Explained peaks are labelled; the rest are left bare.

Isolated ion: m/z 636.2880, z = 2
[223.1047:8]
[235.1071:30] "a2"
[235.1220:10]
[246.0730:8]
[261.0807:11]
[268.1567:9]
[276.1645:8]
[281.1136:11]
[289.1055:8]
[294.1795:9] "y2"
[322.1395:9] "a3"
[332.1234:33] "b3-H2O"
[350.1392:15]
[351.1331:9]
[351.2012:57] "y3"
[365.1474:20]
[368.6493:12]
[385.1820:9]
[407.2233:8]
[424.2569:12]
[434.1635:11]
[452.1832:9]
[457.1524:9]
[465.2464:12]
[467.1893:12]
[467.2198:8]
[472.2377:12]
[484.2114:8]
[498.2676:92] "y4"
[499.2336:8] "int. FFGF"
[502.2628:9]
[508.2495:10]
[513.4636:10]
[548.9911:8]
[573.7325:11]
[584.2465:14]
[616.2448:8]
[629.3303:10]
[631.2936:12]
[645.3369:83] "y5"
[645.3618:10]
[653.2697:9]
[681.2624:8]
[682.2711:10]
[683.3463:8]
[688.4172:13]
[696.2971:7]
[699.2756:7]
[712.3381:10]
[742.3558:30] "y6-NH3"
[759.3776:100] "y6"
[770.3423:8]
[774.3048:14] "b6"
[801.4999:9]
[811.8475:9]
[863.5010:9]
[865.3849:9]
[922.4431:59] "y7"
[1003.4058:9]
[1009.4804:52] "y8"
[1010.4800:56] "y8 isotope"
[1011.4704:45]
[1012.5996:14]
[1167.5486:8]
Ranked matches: {"DFSYNFFGFK": "very strong, 99%"}
Share of listed intensity explained: 54%; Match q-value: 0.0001; Measured neutral mass: 1270.561 Da

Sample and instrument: Enzyme: trypsin. The instrument used was timsTOF Pro.